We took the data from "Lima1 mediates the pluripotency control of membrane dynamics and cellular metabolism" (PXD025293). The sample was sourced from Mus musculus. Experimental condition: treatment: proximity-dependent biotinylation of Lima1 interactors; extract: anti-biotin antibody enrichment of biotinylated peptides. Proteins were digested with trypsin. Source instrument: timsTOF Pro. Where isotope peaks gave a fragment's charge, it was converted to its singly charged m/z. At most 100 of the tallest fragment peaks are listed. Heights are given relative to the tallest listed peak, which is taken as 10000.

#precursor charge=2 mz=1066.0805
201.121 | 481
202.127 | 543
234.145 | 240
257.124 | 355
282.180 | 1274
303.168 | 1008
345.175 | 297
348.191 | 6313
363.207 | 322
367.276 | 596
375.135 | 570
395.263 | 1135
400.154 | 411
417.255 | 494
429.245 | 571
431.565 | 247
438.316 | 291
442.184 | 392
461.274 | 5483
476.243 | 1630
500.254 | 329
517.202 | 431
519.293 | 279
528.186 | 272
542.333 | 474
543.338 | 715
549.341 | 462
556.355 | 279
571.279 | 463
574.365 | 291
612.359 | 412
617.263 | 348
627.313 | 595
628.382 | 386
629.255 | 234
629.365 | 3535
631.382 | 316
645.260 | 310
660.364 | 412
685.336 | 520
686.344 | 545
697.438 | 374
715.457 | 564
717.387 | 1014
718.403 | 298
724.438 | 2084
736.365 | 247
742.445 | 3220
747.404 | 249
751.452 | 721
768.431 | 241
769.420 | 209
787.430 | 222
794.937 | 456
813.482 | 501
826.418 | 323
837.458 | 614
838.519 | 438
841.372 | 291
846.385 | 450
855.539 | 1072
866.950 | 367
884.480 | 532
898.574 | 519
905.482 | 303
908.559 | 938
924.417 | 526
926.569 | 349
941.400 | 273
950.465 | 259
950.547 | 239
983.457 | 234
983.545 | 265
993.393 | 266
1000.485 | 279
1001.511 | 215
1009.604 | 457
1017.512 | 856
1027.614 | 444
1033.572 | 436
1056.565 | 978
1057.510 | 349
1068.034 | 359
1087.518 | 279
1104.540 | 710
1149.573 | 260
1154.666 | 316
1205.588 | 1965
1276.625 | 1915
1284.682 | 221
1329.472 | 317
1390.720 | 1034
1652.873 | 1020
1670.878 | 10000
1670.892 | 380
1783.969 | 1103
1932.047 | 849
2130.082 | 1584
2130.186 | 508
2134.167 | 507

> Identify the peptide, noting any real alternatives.
SIFLPAILATSNWGALNQSK (secure, 99%)

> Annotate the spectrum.
201.121 = b2, 234.145 = y2, 282.180 = internal LPA, 345.175 = y3-NH3, 348.191 = b3, 395.263 = internal LPAI, 429.245 = internal FLPA, 461.274 = b4, 476.243 = y4, 629.365 = b6, 660.364 = y6, 717.387 = y7, 724.438 = b7-H2O, 742.445 = b7, 855.539 = b8, 898.574 = a9, 908.559 = b9-H2O, 926.569 = b9, 1000.485 = y9-NH3, 1009.604 = b10-H2O, 1017.512 = y9, 1027.614 = b10, 1087.518 = y10-NH3, 1104.540 = y10, 1205.588 = y11, 1276.625 = y12, 1652.873 = y16-H2O, 1670.892 = y16, 1783.969 = y17

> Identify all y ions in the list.
y2, y4, y6, y7, y9, y10, y11, y12, y16 and y17.

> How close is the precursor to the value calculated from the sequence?
The expected m/z is 1066.0809, making the error -0.4 ppm.